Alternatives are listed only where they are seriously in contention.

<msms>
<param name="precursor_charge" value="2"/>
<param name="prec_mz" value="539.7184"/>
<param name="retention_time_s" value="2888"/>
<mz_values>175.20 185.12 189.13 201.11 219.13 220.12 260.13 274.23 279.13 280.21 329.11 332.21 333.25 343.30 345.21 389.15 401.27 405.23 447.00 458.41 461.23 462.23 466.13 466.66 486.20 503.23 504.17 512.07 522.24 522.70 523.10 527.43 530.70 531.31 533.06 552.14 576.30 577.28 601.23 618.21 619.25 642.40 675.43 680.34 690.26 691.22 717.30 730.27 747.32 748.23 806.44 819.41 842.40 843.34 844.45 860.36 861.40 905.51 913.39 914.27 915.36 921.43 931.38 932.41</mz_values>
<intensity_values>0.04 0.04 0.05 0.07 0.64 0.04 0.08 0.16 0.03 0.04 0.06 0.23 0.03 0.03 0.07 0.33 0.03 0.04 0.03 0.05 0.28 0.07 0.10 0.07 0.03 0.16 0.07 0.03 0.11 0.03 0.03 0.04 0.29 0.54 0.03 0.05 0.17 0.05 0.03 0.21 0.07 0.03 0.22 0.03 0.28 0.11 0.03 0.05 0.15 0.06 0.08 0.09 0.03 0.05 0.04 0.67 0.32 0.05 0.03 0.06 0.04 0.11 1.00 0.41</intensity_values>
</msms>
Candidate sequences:
1. GMAENDEIAE (prob. 99%)
Calculated monoisotopic mass: 1077.4285 Da
Explained intensity: 72%
Bond coverage: 8 of 9
Organism: Prymnesium parvum
Order taken from the database: G1-M2
Interpreted peaks: 931.38 is b9, 860.36 is b8, 219.13 is y2, 932.41 is b9 iso1, 389.15 is b4, 861.40 is b8 iso1, 530.70 is parent-H2O(2+), 461.23 is y4, 690.26 is y6, 332.21 is y3, 618.21 is b6, 576.30 is y5, 503.23 is b5, 747.32 is b7, 691.22 is y6 iso1, 819.41 is y7, 260.13 is b3, 201.11 is y2-H2O, 462.23 is y4 iso1, 619.25 is b6 iso1, 504.17 is b5 iso1, 748.23 is b7 iso1, 843.34 is b8-NH3, 730.27 is b7-NH3, 577.28 is y5 iso1, 189.13 is b2, 486.20 is b5-NH3, 913.39 is b9-H2O, 842.40 is b8-H2O, 601.23 is b6-NH3

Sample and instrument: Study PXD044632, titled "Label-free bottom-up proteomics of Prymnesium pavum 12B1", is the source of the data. The sample derives from Prymnesium parvum. Sample conditions: strain: 12B1; material: lyophilized cell pellet; extract: tryptic peptides (urea/SDS lysate). The digestion used trypsin. Spectra were acquired by CID fragmentation; the instrument was Orbitrap Fusion. Fragments were measured at unit resolution, so match them within 0.5 m/z.